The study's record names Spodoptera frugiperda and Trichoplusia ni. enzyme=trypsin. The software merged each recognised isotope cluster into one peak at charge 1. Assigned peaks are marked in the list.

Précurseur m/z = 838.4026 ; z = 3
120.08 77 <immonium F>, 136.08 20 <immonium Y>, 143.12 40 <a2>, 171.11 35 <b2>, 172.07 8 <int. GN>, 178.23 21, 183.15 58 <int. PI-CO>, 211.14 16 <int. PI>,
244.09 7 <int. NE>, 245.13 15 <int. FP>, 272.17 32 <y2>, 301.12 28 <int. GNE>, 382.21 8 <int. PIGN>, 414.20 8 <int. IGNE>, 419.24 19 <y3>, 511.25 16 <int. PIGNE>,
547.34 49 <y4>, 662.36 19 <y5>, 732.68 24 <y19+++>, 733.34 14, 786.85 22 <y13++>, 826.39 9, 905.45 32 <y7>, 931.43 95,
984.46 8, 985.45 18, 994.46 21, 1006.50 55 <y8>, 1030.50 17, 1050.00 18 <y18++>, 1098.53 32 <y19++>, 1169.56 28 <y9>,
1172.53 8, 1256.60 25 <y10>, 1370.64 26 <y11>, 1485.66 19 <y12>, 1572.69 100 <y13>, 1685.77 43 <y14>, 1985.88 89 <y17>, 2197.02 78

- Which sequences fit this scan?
  AVFPIGNEISDNSYTNEDKFPR [99%]